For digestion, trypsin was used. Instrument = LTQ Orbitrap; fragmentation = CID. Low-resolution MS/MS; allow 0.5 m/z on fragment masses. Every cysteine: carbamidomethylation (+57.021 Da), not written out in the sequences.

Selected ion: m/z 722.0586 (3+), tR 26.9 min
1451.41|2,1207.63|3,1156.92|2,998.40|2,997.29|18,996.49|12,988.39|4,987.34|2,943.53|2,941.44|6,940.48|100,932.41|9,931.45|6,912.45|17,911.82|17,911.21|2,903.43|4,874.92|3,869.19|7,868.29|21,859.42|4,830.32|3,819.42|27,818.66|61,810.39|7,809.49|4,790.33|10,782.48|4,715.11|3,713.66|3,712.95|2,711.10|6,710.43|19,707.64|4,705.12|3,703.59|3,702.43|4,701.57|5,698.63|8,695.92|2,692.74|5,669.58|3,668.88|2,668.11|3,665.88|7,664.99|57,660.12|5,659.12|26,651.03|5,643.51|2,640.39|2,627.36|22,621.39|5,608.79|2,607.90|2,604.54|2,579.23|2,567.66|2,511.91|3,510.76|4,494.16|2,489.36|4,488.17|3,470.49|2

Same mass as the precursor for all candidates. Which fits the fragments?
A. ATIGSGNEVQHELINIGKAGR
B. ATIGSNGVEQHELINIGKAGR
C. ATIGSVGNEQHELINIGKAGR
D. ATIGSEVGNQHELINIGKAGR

Answer: C
Matched b and y ions per candidate: 13 for A, 13 for B, 15 for C and 13 for D.

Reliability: very strong, 99%
Assignments:
y5 488.17
y18+++ 627.36
y19+++ 664.99
b15++ 782.48
y14++ 790.33
y15++ 818.66
y16++ 868.29
y17++ 911.82
y18++ 940.48
y19++ 996.49
y11 1207.63